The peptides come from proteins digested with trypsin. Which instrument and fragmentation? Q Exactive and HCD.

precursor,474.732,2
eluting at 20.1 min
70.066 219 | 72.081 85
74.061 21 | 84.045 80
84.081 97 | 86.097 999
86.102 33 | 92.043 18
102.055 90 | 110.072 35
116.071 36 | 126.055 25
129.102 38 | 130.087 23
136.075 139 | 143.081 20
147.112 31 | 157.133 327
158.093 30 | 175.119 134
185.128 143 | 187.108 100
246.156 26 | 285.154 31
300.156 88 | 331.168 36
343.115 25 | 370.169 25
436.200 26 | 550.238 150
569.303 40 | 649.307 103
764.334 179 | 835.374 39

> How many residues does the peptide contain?
8 residues.

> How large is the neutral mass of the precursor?
Neutral mass: 947.449 Da; formula: (m/z − 1.00728) × 2.

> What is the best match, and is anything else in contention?
LADVNC[Carbamidomethyl]TR (very strong)

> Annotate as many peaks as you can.
immonium V = 72.081, immonium T = 74.061, immonium L/I = 86.097, a2 = 157.133, y1-NH3 = 158.093, y1 = 175.119, b2 = 185.128, b3 = 300.156, y3 = 436.200, y4 = 550.238, y5 = 649.307, y6 = 764.334, y7 = 835.374

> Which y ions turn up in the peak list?
y1, y3, y4, y5, y6 and y7.

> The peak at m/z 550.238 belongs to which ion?
Assignment for m/z 550.238: y4, i.e. the last 4 residues (NCTR), charge 1+.